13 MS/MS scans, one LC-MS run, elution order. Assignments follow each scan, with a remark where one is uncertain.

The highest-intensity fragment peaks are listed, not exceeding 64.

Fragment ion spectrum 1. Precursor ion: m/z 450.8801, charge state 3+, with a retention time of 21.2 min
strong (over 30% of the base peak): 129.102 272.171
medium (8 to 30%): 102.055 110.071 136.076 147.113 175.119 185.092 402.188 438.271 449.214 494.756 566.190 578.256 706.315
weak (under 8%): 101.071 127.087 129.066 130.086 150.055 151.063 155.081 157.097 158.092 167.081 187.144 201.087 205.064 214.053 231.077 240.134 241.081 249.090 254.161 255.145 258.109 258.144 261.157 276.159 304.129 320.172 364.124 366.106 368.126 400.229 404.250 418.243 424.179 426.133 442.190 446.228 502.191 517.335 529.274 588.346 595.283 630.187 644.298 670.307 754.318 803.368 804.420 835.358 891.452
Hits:
- TM[+15.9949]NPSSEGLKDR (0.90)
Theoretical neutral mass: 1349.6245 Da
Precursor error: -4.5 ppm
Bond coverage: 7 of 11
Residues the ladder does not order: T1-M2, S6-E7, G8-L9, K10-D11
Assignments:
  102.055 immonium E
  158.092 y1-NH3
  175.119 y1
  185.092 b2-CH4SO
  231.077 b2-H2O
  249.090 b2
  400.229 y3-H2O
  418.243 y3
  446.228 y8^2
  494.756 y9^2
  588.346 y5
  804.420 y7
  891.452 y8

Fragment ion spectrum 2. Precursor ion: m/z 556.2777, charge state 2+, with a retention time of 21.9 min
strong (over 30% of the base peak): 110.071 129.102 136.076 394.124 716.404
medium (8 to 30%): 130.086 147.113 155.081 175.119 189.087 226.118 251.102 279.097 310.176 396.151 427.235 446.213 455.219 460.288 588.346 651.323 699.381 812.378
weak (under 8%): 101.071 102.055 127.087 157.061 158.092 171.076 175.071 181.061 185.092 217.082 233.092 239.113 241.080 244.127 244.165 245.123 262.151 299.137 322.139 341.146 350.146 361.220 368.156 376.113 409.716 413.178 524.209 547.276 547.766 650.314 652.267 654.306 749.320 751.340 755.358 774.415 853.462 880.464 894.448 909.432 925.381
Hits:
- [+27.9949]-ETHQQVVSR (0.55)
- ET[+27.9949]HQQVVSR (0.25)
- none of these (0.20)
The site of the modification is ambiguous.
Assignments for the leading candidate:
  101.071 immonium Q
  102.055 immonium E
  110.071 immonium H
  158.092 y1-NH3
  175.119 y1
  241.080 b2-H2O
  245.123 y2-NH3
  262.151 y2
  361.220 y3
  368.156 a3
  396.151 b3
  427.235 y7^2
  460.288 y4
  524.209 b4
  547.276 p-H2O^2
  547.766 p-NH3^2
  588.346 y5
  652.267 b5
  699.381 y6-NH3
  716.404 y6
  751.340 b6
  853.462 y7

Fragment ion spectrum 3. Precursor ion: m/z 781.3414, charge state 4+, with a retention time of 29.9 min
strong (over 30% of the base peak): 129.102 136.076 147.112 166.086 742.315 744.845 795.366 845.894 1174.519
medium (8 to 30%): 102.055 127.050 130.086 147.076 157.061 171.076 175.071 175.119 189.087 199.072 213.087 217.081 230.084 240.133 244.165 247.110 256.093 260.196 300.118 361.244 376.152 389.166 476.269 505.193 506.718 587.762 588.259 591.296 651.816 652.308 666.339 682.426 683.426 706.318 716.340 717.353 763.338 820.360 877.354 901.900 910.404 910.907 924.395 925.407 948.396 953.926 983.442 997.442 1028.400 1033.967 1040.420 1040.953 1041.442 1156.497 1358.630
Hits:
- VM[+15.9949]EEKDEYSSSETTGEKPEQNDDDTIK isolated at M+2 (0.99)
Theoretical neutral mass: 3119.3248 Da
Bond coverage: 21 of 26
Residues the ladder does not order: V1-M2, K5-E7, P18-Q20
Assignments:
  102.055 immonium E
  129.102 y1-H2O
  130.086 y1-NH3
  136.076 immonium Y
  147.076 int(SS-CO)
  147.112 y1
  157.061 int(SS-H2O)
  175.071 int(SS)
  189.087 int(SE-CO)
  199.072 int(SE-H2O)
  217.081 int(SE)
  247.110 b2
  260.196 y2
  361.244 y3
  376.152 b3
  389.166 int(ETTG)
  476.269 y4
  505.193 b4
  587.762 y10^2
  588.259 y10^2 iso1
  591.296 y5
  651.816 y11^2
  706.318 y6
  716.340 y12^2
  744.845 y13^2
  795.366 y14^2
  820.360 y7
  845.894 y15^2
  877.354 b7
  901.900 y16-NH3^2
  910.404 y16^2
  910.907 y16^2 iso1
  953.926 y17^2
  997.442 y18^2
  1040.420 b8
  1040.953 y19^2
  1156.497 y10-H2O
  1174.519 y10

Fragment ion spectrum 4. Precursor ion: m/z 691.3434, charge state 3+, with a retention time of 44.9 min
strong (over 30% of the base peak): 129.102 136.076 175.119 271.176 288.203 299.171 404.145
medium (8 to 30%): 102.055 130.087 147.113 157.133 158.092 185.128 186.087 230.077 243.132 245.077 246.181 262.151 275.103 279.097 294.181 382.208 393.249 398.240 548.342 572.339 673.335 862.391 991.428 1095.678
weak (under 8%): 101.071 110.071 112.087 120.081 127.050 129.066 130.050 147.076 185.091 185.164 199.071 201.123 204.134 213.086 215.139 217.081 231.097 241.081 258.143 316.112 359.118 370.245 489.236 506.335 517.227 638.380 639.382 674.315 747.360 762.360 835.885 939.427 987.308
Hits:
- GGDEEENDEPPKVVVTEVK isolated at M+2 (0.70)
- none of these (0.30)
Assignments:
  102.055 immonium E
  129.102 y1-H2O
  130.087 y1-NH3
  147.113 y1
  230.077 b3
  246.181 y2
  359.118 b4
  548.342 y10^2
  1095.678 y10

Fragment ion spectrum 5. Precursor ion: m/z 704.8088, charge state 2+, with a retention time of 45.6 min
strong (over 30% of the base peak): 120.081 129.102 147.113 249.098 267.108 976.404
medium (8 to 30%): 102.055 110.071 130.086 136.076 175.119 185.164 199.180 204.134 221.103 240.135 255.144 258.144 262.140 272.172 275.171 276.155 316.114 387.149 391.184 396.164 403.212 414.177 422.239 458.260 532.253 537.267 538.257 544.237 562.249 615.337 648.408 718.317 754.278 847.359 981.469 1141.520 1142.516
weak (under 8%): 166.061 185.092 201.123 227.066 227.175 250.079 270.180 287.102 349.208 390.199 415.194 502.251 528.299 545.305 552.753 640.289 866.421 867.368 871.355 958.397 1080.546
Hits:
- EHFQDDVFN[+0.9840]EK (0.90)
- EHFQDDVFNEK isolated at M+1 (0.05)
The 1 Da shift has two readings: isotope or deamidation.
Theoretical neutral mass: 1407.5943 Da
Precursor error: +6.2 ppm
Bond coverage: 8 of 10
Residues the ladder does not order: D5-V7
Assignments for the leading candidate:
  102.055 a1
  110.071 immonium H
  120.081 immonium F
  129.102 y1-H2O
  130.086 y1-NH3
  147.113 y1
  249.098 b2-H2O
  258.144 y2-H2O
  267.108 b2
  276.155 y2
  391.184 y3
  396.164 b3-H2O
  414.177 b3
  538.257 y4
  640.289 y10^2
  754.278 b6-H2O
  867.368 y7
  871.355 b7
  1142.516 y9

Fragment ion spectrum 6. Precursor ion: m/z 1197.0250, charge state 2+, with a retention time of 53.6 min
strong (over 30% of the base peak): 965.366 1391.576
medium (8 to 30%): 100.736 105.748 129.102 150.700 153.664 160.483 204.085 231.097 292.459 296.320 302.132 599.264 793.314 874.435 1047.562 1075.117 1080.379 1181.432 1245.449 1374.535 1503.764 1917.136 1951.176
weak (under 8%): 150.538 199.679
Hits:
- TEAQSLDSAVPLTN[+0.9840]GDTEDDADK (0.90)
Theoretical neutral mass: 2392.0402 Da
Precursor error: -2.0 ppm
Bond coverage: 7 of 22
Residues the ladder does not order: T1-E2, Q4-V10, P11-L12, G15-D16, T17-K23
Assignments:
  129.102 y1-H2O
  231.097 b2
  302.132 b3
  599.264 int(PLTN[+0.9840]GD)
  793.314 y7
  965.366 y9
  1080.379 y10
  1181.432 y11
  1374.535 y13-NH3
  1391.576 y13

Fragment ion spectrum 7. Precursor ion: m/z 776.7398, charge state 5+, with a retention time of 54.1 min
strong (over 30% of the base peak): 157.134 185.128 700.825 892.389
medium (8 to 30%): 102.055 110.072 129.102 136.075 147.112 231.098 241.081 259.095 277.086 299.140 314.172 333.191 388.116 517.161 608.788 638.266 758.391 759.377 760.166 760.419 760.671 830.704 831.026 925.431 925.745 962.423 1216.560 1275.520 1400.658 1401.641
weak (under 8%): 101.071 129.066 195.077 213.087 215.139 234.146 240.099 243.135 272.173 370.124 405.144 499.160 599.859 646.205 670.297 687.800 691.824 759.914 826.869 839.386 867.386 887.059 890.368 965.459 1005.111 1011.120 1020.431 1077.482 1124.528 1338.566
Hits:
- ALEEEEM[+15.9949]EQVGQAEHLEEEHDPSPEEQDREWK isolated at M+1 (0.85)
- none of these (0.15)
Theoretical neutral mass: 3877.6497 Da
Bond coverage: 12 of 31
Residues the ladder does not order: A1-L2, E4-M7, E8-Q9, G11-Q12, A13-L16, H20-D21, P22-S23, P24-E30
Assignments:
  101.071 immonium Q
  102.055 immonium E
  110.072 immonium H
  129.102 y1-H2O
  147.112 y1
  157.134 a2
  185.128 b2
  213.087 int(DP)
  215.139 int(LE-CO)
  231.098 int(EE-CO)
  241.081 int(EE-H2O)
  243.135 int(LE)
  259.095 int(EE)
  277.086 int(EM[+15.9949])
  314.172 b3
  333.191 y2
  405.144 int(M[+15.9949]EQ)
  608.788 y9^2
  691.824 y11-H2O^2
  700.825 y11^2
  826.869 y13^2
  830.704 y20^3
  892.389 y22^3
  925.431 y23^3
  1011.120 y25^3
  1020.431 y16^2
  1216.560 y9
  1400.658 y11

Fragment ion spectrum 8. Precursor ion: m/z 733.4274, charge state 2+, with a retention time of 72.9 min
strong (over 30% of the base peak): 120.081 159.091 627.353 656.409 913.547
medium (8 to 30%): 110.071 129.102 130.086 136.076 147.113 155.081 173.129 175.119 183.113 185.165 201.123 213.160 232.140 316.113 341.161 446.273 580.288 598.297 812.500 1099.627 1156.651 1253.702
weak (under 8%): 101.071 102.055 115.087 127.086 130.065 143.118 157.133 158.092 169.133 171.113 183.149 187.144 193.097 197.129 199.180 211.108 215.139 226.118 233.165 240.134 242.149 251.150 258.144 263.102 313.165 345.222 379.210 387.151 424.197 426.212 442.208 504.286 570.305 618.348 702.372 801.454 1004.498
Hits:
- LVPGWTK[+27.9949]PITIGR (0.90)
Theoretical neutral mass: 1464.8453 Da
Precursor error: -3.4 ppm
Bond coverage: 10 of 12
Residues the ladder does not order: L1-V2, P8-I9
Assignments:
  127.086 int(PG-CO)
  143.118 int(IG-CO)
  155.081 int(PG)
  158.092 y1-NH3
  159.091 immonium W
  169.133 int(VP-CO)
  171.113 int(IG)
  175.119 y1
  185.165 a2
  187.144 int(IT-CO)
  197.129 int(VP)
  213.160 b2
  215.139 int(IT)
  232.140 y2
  240.134 int(TK[+27.9949]-H2O)
  258.144 int(TK[+27.9949])
  341.161 int(PGW)
  345.222 y3
  442.208 int(PGWT)
  446.273 y4
  598.297 int(PGWTK[+27.9949])
  618.348 y11-H2O^2
  627.353 y11^2
  656.409 y6
  812.500 y7
  913.547 y8
  1099.627 y9
  1156.651 y10
  1253.702 y11

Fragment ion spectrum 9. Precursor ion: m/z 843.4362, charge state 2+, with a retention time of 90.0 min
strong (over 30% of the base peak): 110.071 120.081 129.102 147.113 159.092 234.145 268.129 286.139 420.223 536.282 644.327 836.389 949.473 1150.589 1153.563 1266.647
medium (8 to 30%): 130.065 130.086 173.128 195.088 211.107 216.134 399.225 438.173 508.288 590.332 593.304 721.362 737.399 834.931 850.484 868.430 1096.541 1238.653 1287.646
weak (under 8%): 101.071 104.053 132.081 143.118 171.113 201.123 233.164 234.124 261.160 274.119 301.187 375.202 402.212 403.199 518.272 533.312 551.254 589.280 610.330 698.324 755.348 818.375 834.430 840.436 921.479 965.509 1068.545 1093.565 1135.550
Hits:
- [+27.9949]-LSGLHGQDLFGIWSK (0.90)
Theoretical neutral mass: 1684.8573 Da
Precursor error: +0.3 ppm
Bond coverage: 12 of 14
Residues the ladder does not order: L1-G3
Assignments:
  101.071 immonium Q
  110.071 immonium H
  120.081 immonium F
  129.102 y1-H2O
  130.086 y1-NH3
  143.118 int(GL-CO)
  147.113 y1
  159.092 immonium W
  171.113 int(GL)
  195.088 int(HG)
  201.123 a2
  211.107 b2-H2O
  216.134 y2-H2O
  233.164 int(LF-CO)
  234.145 y2
  261.160 int(LF)
  268.129 b3-H2O
  274.119 int(WS)
  286.139 b3
  399.225 b4
  402.212 y3-H2O
  403.199 y3-NH3
  420.223 y3
  438.173 int(HGQD)
  508.288 a5
  518.272 b5-H2O
  533.312 y4
  536.282 b5
  590.332 y5
  593.304 b6
  644.327 y11^2
  721.362 b7
  737.399 y6
  818.375 b8-H2O
  834.430 p-H2O^2
  834.931 p-H2O^2 iso1
  836.389 b8
  850.484 y7
  921.479 a9
  949.473 b9
  965.509 y8
  1068.545 a10
  1093.565 y9
  1096.541 b10
  1135.550 b11-H2O
  1150.589 y10
  1153.563 b11
  1238.653 a12
  1266.647 b12
  1287.646 y11

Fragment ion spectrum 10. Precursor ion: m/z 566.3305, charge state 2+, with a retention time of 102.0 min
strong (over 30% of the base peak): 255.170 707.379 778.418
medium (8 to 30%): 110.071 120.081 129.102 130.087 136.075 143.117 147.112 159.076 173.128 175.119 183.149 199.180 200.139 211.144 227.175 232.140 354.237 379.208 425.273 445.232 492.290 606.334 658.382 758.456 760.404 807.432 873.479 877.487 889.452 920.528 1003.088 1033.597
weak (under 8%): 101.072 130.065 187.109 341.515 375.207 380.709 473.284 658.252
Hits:
- [+27.9949]-ILVATNLFGR (0.85)
- none of these (0.15)
Theoretical neutral mass: 1130.6448 Da
Precursor error: +1.5 ppm
Bond coverage: 8 of 9
Residues the ladder does not order: I1-L2
Assignments:
  120.081 immonium F
  175.119 y1
  227.175 a2
  232.140 y2
  255.170 b2
  354.237 b3
  379.208 y3
  380.709 y7-H2O^2
  425.273 b4
  492.290 y4
  606.334 y5
  707.379 y6
  760.404 y7-H2O
  778.418 y7
  877.487 y8

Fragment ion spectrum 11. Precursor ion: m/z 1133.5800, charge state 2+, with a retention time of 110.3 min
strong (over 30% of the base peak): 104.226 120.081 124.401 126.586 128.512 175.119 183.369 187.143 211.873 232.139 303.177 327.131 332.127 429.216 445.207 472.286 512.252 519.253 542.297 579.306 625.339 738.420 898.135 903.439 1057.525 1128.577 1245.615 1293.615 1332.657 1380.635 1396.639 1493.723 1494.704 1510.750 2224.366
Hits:
- TLPSMLILSGLTAGM[+15.9949]LMTDAGR isolated at M+1 (0.30)
- TLPSMLILSGLTAGMLM[+15.9949]TDAGR isolated at M+1 (0.20)
- TLPSM[+15.9949]LILSGLTAGMLMTDAGR isolated at M+1 (0.10)
- none of these (0.40)
The site of the modification is ambiguous.
Assignments for the leading candidate:
  175.119 y1
  187.143 a2
  232.139 y2
  303.177 y3
  429.216 int(LPSM)
  512.252 b5-H2O
  519.253 y5
  542.297 int(PSMLI)
  625.339 b6-H2O
  738.420 b7-H2O
  1245.615 y13-CH4SO
  1332.657 y14-CH4SO
  1396.639 y14

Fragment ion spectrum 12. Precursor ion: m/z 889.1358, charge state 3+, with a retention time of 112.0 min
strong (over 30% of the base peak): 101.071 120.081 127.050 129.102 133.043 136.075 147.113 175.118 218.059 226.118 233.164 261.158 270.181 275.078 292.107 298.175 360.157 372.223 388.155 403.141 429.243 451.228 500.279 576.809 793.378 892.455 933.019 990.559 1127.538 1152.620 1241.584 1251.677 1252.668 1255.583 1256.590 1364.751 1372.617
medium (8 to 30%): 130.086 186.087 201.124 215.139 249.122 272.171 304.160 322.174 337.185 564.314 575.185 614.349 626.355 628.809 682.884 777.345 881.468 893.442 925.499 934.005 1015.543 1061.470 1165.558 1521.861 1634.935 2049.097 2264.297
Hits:
- C[+57.0215]GGQGDLLSGSLGVLVHW[+31.9898]ALLAGPQK (0.85)
- none of these (0.15)
Theoretical neutral mass: 2664.3694 Da
Precursor error: +6.1 ppm
Bond coverage: 13 of 25
Residues the ladder does not order: C1-G2, G5-D6, S9-V14, W18-L21, P24-Q25
Assignments:
  101.071 immonium Q
  129.102 y1-H2O
  130.086 y1-NH3
  133.043 a1
  147.113 y1
  218.059 b2
  226.118 int(AGP)
  270.181 int(LGV)
  275.078 b3
  372.223 y3
  403.141 b4
  429.243 y4
  500.279 y5
  575.185 b6
  576.809 y10^2
  626.355 y11^2
  682.884 y12^2
  933.019 y18^2
  1015.543 y9
  1152.620 y10
  1251.677 y11
  1364.751 y12

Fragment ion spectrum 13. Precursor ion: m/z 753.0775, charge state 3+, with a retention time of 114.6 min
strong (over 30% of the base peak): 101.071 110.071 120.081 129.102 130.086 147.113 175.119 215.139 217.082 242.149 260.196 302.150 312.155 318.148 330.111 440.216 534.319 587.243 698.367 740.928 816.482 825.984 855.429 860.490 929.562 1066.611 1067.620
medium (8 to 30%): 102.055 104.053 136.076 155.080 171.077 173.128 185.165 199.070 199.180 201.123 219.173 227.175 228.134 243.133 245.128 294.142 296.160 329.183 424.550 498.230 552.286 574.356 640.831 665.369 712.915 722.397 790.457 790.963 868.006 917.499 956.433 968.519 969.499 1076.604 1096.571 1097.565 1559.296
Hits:
- ESLQM[+15.9949]AVGPFLHILESNLLK isolated at M+2 (0.99)
Theoretical neutral mass: 2254.2031 Da
Bond coverage: 9 of 19
Residues the ladder does not order: E1-S2, L3-M5, G8-H12, L14-E15, S16-L18
Assignments:
  101.071 immonium Q
  102.055 a1
  104.053 immonium M
  110.071 immonium H
  120.081 immonium F
  129.102 y1-H2O
  130.086 y1-NH3
  147.113 y1
  199.070 b2-H2O
  217.082 b2
  228.134 int(AVG)
  260.196 y2
  302.150 int(GPF)
  312.155 b3-H2O
  318.148 int(M[+15.9949]AV)
  329.183 int(SLQ)
  440.216 b4-H2O
  574.356 y5
  587.243 b5-H2O
  740.928 y13^2
  790.457 y14^2
  790.963 y14^2 iso1
  816.482 y7
  825.984 y15^2
  929.562 y8

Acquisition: Material from Homo sapiens was analysed. VCaP cells lysed in 5% SDS, trypsin digestion (S-trap), high-pH reverse phase fractionation into 6 fractions, 2 h nanoLC-MS/MS on Q Exactive Plus, label-free quantification with MaxQuant. The sample: strain: VCaP; material: prostate cancer cell line. Proteins were cut into peptides with trypsin. These are HCD spectra acquired on Q Exactive Plus.